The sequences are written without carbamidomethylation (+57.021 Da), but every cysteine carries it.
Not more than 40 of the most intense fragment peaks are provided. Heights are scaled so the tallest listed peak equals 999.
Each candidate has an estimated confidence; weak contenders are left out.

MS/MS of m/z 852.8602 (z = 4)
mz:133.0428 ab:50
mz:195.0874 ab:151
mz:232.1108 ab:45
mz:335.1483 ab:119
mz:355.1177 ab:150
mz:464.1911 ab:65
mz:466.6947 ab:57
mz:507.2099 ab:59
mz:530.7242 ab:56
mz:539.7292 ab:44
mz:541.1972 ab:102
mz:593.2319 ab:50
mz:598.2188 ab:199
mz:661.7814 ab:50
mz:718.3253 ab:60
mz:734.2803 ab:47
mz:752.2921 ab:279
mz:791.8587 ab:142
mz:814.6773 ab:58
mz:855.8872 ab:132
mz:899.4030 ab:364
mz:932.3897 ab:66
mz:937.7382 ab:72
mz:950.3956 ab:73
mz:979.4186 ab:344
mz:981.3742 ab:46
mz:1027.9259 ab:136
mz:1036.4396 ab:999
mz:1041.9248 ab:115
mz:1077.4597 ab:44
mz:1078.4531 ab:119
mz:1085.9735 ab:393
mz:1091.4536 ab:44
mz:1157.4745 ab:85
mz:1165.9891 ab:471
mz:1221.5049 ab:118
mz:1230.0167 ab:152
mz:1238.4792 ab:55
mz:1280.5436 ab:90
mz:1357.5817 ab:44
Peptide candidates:
1. GHCWGPGPTQCVNCSQFLRGQECVEECR 99%
Mods: only the fixed ones; Molecular formula: C138H210N46O46S5; Monoisotopic mass: 3407.4111 Da; Error: +0.2 ppm; Explained intensity: 94%; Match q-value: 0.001; Source protein: Receptor tyrosine-protein kinase erbB-2 (ERBB2, P04626); Residues whose order the peaks leave open: G1-H2, R19-Q21, E22-V24, C27-R28
Ion assignments: 335.1483 = y2 +CR; 464.1911 = y3 +E; 593.2319 = y4 +E; 981.3742 = y7 +ECV; 661.7814 = y10 2+ +RGQ; 718.3253 = y11 2+ +L; 791.8587 = y12 2+ +F; 855.8872 = y13 2+ +Q; 899.4030 = y14 2+ +S; 979.4186 = y15 2+ +C; 1036.4396 = y16 2+ +N; 1085.9735 = y17 2+ +V; 1165.9891 = y18 2+ +C; 1230.0167 = y19 2+ +Q; 1280.5436 = y20 2+ +T; 1357.5817 = y22 2+ +GP; 937.7382 = y23 3+ +P; 195.0874 = b2 +GH; 355.1177 = b3 +C; 541.1972 = b4 +W; 598.2188 = b5 +G; 752.2921 = b7 +PG; 950.3956 = b9 +PT; 1078.4531 = b10 +Q; 539.7292 = b10 2+; 1238.4792 = b11 +C; 1027.9259 = y16-NH3 2+; 1077.4597 = y17-NH3 2+; 1157.4745 = y18-NH3 2+; 1221.5049 = y19-NH3 2+; 734.2803 = b7-H2O; 932.3897 = b9-H2O; 466.6947 = b9-H2O 2+; 530.7242 = b10-H2O 2+; 133.0428 = Imm-C(cam)

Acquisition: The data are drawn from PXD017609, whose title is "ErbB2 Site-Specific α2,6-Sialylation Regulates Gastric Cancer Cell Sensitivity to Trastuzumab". The origin of the sample is Homo sapiens. Recorded for this sample: material: ErbB2 immunoprecipitate, gel band. Protease for the digest: trypsin. Fragmentation by HCD; spectra measured on Orbitrap Fusion.